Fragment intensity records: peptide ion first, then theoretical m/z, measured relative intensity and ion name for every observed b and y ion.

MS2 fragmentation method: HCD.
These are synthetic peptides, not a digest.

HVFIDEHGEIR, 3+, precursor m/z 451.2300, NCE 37
m/z 175.119 I 41 (y1)
m/z 237.135 I 52 (b2)
m/z 288.203 I 34 (y2)
m/z 306.167 I 36 (y5++)
m/z 370.688 I 5 (y6++)
m/z 384.203 I 13 (b3)
m/z 417.246 I 10 (y3)
m/z 428.201 I 11 (y7++)
m/z 439.711 I 1 (b7++)
m/z 468.222 I 1 (b8++)
m/z 474.267 I 100 (y4)
m/z 484.743 I 7 (y8++)
m/z 497.287 I 5 (b4)
m/z 558.278 I 4 (y9++)
m/z 611.326 I 35 (y5)
m/z 612.314 I 16 (b5)
m/z 740.369 I 21 (y6)
m/z 741.357 I 8 (b6)
m/z 855.396 I 42 (y7)
m/z 968.480 I 13 (y8)
m/z 1115.548 I 2 (y9)

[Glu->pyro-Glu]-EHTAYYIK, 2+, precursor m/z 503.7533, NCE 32
m/z 147.113 I 100 (y1)
m/z 249.098 I 63 (b2)
m/z 260.197 I 42 (y2)
m/z 350.146 I 32 (b3)
m/z 421.183 I 41 (b4)
m/z 423.260 I 17 (y3)
m/z 584.246 I 56 (b5)
m/z 586.324 I 19 (y4)
m/z 657.361 I 21 (y5)
m/z 747.310 I 14 (b6)
m/z 758.408 I 29 (y6)

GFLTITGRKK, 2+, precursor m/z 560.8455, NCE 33
m/z 147.113 I 11 (y1)
m/z 205.097 I 66 (b2)
m/z 275.208 I 4 (y2)
m/z 295.193 I 4 (y5++)
m/z 318.181 I 34 (b3)
m/z 351.735 I 11 (y6++)
m/z 402.259 I 40 (y7++)
m/z 419.229 I 30 (b4)
m/z 431.309 I 2 (y3)
m/z 458.801 I 48 (y8++)
m/z 487.793 I 2 (b9++)
m/z 488.330 I 32 (y4)
m/z 532.335 I 7 (y9++)
m/z 589.378 I 100 (y5)
m/z 633.361 I 1 (b6)
m/z 702.462 I 64 (y6)
m/z 803.510 I 92 (y7)
m/z 846.483 I 2 (b8)
m/z 916.594 I 22 (y8)
m/z 974.578 I 6 (b9)

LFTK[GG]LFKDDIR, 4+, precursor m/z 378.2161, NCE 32
m/z 175.119 I 12 (y1)
m/z 261.160 I 7 (b2)
m/z 288.203 I 100 (y2)
m/z 323.680 I 6 (y5++)
m/z 397.214 I 9 (y6++)
m/z 403.230 I 13 (y3)
m/z 417.235 I 1 (y9+++)
m/z 453.756 I 11 (y7++)
m/z 518.257 I 30 (y4)
m/z 574.825 I 4 (y8++)
m/z 625.349 I 3 (y9++)
m/z 646.352 I 25 (y5)
m/z 793.420 I 28 (y6)
m/z 906.504 I 22 (y7)